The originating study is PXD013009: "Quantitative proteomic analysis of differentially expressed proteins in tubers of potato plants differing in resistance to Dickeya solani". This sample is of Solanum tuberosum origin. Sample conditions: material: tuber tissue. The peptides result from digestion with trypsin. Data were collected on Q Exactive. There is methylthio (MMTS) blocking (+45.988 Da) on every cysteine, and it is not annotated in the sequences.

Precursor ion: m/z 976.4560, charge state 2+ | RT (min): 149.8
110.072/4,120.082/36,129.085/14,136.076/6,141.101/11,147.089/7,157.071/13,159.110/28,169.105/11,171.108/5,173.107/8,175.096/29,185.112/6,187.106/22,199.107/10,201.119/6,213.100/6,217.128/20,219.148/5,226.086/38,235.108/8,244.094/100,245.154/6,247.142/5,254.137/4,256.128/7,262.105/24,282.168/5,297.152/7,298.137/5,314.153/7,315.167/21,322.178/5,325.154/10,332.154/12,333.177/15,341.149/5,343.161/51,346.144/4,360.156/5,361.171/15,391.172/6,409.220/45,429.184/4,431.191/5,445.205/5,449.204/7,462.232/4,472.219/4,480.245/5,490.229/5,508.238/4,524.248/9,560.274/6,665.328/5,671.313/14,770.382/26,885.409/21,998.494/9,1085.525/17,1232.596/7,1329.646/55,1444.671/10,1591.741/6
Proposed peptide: SSSVFDPFSIDVFDSFR
Posterior probability: 99%
Other contenders: n/a
Modified residues: none
Theoretical neutral mass: 1950.9000 Da
Precursor mass error: -1.3 ppm
Bond coverage: 12 of 16
Protein match: SHSP domain-containing protein (KY290_029329, A0ABQ7UMI3)
Neutral mass: 1950.897 Da
Matched peaks:
120.082	immonium F
187.106	internal SV
219.148	internal VF-CO
235.108	internal FS
244.094	b3-H2O
247.142	internal VF
262.105	b3
333.177	a4
343.161	b4-H2O
360.156	internal FDP
361.171	b4
409.220	y3
449.204	internal SVFD
480.245	a5
490.229	b5-H2O
508.238	b5
524.248	y4
560.274	internal PFSID
665.328	y11 2+
671.313	y5
770.382	y6
885.409	y7
998.494	y8
1085.525	y9
1232.596	y10
1329.646	y11
1444.671	y12
1591.741	y13